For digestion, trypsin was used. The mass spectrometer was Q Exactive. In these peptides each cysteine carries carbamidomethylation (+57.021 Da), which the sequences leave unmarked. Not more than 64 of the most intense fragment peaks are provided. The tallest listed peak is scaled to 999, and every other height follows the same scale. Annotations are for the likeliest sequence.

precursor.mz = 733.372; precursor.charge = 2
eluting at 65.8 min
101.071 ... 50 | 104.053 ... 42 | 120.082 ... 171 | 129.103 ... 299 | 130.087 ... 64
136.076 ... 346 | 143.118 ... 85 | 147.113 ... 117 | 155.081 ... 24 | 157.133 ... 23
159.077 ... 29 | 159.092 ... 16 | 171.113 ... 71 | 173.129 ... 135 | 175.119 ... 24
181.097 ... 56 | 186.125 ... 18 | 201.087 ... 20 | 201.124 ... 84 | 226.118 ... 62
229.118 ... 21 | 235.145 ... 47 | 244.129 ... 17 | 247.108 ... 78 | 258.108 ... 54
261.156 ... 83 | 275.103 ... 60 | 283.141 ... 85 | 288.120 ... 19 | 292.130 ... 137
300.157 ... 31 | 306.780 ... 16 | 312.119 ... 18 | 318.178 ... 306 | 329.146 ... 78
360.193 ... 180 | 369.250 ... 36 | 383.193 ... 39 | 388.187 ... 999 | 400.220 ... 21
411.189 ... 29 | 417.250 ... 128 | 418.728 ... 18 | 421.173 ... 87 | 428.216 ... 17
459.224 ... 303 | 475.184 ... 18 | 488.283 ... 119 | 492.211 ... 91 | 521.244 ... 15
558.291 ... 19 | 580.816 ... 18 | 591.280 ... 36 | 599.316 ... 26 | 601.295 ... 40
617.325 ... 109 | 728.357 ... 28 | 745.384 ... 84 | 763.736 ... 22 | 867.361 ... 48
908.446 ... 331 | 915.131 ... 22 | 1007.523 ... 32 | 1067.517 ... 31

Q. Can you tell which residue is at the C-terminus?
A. Residue: lysine (K).

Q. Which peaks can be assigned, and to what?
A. [(101.071, "imm Q"), (129.103, "y(1)-H2O"), (130.087, "y(1)-NH3"), (136.076, "imm Y"), (143.118, "internal-AV-CO"), (147.113, "y(1)"), (171.113, "internal-AV"), (201.087, "internal-EA"), (244.129, "y(2)-NH3"), (247.108, "a(2)"), (258.108, "internal-QE"), (261.156, "y(2)"), (275.103, "b(2)"), (292.130, "internal-YQ"), (300.157, "y(6)-H2O^2"), (318.178, "y(3)"), (329.146, "internal-QEA"), (360.193, "a(3)"), (388.187, "b(3)"), (400.220, "y(4)-NH3"), (417.250, "y(4)"), (421.173, "internal-YQE"), (428.216, "internal-QEAV"), (459.224, "b(4)"), (488.283, "y(5)"), (492.211, "internal-YQEA"), (558.291, "b(5)"), (599.316, "y(6)-H2O"), (617.325, "y(6)"), (728.357, "y(7)-NH3"), (745.384, "y(7)"), (908.446, "y(8)"), (1007.523, "y(9)")]

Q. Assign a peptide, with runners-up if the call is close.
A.
1. (pyro)-QYLAVYQEAVGNK | 99%

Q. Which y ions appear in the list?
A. y1, y2, y3, y4, y5, y6, y7, y8 and y9.

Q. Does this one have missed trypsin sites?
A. Count: 0.

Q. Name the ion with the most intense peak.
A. m/z 388.187: b(3), the first 3 residues (QYL), charge 1+.